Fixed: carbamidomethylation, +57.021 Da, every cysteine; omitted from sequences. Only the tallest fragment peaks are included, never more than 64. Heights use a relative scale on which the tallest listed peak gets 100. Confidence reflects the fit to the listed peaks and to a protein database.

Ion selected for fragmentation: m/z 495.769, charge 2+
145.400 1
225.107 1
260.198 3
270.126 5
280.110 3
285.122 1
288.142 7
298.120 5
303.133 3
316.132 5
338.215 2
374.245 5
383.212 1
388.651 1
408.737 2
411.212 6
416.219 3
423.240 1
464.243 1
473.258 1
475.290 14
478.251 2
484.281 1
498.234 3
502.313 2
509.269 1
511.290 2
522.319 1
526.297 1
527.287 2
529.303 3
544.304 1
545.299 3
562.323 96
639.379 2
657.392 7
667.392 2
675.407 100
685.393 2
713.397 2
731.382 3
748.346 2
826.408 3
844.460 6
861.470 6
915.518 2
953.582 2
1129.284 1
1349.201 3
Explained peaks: 260.198 (y2 +LK); 374.245 (y3 +N); 475.290 (y4 +T); 562.323 (y5 +S); 675.407 (y6 +L); 316.132 (b2 +EW); 545.299 (y5-17); 657.392 (y6-18); 844.460 (y7-17); 298.120 (b2-18); 498.234 (b4-18); 826.408 (b7-18); 285.122 (int. STN-18); 303.133 (int. STN); 416.219 (int. LSTN)
Proposed sequence: EWLSTNLK
Chance of being right: 99%
Formula: C45H71N11O14 | Calculated mass: 989.5182 Da | Share of listed intensity explained: 77% | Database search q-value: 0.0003

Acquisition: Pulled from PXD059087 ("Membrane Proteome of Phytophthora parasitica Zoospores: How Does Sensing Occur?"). Species sampled: Phytophthora nicotianae. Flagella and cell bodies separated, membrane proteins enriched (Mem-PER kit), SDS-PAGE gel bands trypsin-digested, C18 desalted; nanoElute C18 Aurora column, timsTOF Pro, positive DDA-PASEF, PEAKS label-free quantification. Conditions of this sample: material: zoospore flagella membrane fraction; time: zoospore stage; medium: V8 liquid medium, then 2% water agar for 7 days, zoospores released in water; extract: membrane-enriched (Mem-PER), SDS-PAGE gel band in-gel tryptic digest. Digestion of the proteins employed trypsin. Instrument: timsTOF Pro.